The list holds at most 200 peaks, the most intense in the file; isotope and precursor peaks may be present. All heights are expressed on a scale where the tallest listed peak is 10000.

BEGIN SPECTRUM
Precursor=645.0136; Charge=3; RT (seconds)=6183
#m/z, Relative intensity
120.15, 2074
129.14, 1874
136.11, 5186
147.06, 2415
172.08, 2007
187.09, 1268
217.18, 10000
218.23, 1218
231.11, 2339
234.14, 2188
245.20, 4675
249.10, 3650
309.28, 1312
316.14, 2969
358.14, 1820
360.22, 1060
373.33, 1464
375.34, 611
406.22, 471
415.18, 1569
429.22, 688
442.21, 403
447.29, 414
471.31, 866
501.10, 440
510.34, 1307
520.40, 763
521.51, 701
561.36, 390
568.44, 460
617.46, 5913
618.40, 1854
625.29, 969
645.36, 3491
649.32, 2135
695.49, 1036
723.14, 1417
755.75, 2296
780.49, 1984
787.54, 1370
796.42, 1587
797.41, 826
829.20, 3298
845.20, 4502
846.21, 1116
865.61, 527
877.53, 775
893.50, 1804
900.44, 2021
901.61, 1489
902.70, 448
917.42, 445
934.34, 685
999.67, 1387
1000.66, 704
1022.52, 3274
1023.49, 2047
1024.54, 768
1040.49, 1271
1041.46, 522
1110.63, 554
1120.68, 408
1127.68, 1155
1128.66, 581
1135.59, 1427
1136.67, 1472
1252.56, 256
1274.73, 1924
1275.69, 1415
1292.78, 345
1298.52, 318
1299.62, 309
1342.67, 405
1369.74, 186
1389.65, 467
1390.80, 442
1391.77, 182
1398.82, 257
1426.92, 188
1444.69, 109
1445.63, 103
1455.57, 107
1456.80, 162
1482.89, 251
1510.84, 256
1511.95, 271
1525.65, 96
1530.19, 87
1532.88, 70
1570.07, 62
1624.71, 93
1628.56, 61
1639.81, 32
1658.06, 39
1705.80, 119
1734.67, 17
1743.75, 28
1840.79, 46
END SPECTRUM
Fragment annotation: y1 147.06, y3 373.33, y3^2 187.09, y4 520.40, y5 617.46, y5^2 309.28, y6 780.49, y7 893.50, y8 1022.52, y12^2 755.75, y13^2 829.20, b8 1040.49, y1-18 129.14, b3-18 406.22, b5-18 649.32, b6-18 796.42, b9-18 1135.59, b9-18^2 568.44, b10-18 1298.52, a2 249.10, y10-17^2 or y10-18^2 625.29, Imm-F 120.15, Imm-Y 136.11, y5 M+1 618.40, b6-18 M+1 797.41, y8 M+1 1023.49, b8 M+1 1041.46, b10-18 M+1 1299.62
Sequence: EFFSRFPELYPFLLK - confident, 99%
Mods: none
Chemical formula: C98H137N19O22
Explained intensity: 43%
Cleavages seen: 9 of 14
Neutral mass: 1932.019 Da
Residues whose order the peaks leave open: E1-F2, S4-P7

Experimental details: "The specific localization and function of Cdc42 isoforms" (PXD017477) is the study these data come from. The sample analysed here came from Homo sapiens. The peptides result from digestion with trypsin. Precursors were fragmented using HCD; instrument: Orbitrap Fusion. The fragment scans are low resolution (about ±0.5 m/z).